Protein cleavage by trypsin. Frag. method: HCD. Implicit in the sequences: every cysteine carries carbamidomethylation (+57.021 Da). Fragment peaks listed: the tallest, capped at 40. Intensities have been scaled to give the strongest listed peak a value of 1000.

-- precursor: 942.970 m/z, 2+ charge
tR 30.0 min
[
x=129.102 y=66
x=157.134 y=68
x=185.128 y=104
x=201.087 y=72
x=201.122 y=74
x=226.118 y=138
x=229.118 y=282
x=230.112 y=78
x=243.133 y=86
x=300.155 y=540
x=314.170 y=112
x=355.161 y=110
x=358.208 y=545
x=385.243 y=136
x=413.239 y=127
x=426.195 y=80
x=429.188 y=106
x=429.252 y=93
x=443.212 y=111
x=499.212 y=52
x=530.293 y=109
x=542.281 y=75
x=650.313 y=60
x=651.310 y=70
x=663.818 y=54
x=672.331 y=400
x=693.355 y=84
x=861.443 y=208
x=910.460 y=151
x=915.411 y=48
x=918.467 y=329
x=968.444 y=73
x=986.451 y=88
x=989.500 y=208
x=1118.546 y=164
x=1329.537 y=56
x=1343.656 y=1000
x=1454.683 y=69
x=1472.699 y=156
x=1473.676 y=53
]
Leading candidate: VEAIEPQEAGPAYTAPGGK (confidence 99%)
PTMs: none | Share of listed intensity explained: 86% | Cleavages seen: 11 of 18 | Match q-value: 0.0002 | Measured neutral mass: 1883.925 Da
Fragment annotation:
mz,ion
129.102,y1-H2O
157.134,AI-CO internal
185.128,AI internal
201.087,EA internal
201.122,a2
226.118,PQ internal
229.118,b2
243.133,IE internal
300.155,b3
314.170,EAI internal
355.161,EPQ internal
358.208,y4
385.243,a4
413.239,b4
426.195,PQEA internal
443.212,EAIE internal
530.293,y6
542.281,b5
663.818,y14-NH3^2+
672.331,y14^2+
693.355,y7
861.443,y9
918.467,y10
989.500,y11
1118.546,y12
1343.656,y14
1454.683,y15-H2O
1472.699,y15